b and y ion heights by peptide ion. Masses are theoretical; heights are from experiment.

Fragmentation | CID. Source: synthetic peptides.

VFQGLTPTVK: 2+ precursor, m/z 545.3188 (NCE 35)
246.181   2% y2
247.144   26% b2
329.710   2% y6++
347.229   6% y3
375.203   36% b3
432.224   10% b4
444.282   50% y4
495.785   21% y9++
646.356   22% b6
658.413   16% y6
715.435   100% y7
843.493   63% y8
844.456   25% b8
943.525   6% b9

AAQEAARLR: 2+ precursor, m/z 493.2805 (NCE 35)
143.081   3% b2
175.119   35% y1
258.174   15% y4++
271.140   16% b3
288.203   27% y2
293.693   58% y5++
349.683   5% b7++
358.214   18% y6++
400.183   13% b4
406.225   2% b8++
422.243   43% y7++
444.304   7% y3
457.762   37% y8++
471.220   13% b5
515.341   37% y4
542.257   3% b6
586.378   26% y5
698.358   100% b7
715.421   15% y6
811.442   36% b8
843.480   3% y7

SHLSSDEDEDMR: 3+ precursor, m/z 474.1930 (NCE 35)
175.119   12% y1
213.111   2% b4++
225.098   4% b2
275.618   10% y4++
306.159   30% y2
314.140   19% b6++
333.132   65% y5++
338.182   5% b3
378.662   71% b7++
397.653   20% y6++
421.186   100% y3
425.214   10% b4
436.175   88% b8++
455.166   6% y7++
498.682   1% y8++
500.696   64% b9++
512.246   8% b5
550.229   84% y4
558.210   29% b10++
623.730   13% b11++
627.273   42% b6
665.256   78% y5
667.270   2% y11++
756.316   49% b7
794.299   7% y6
871.343   14% b8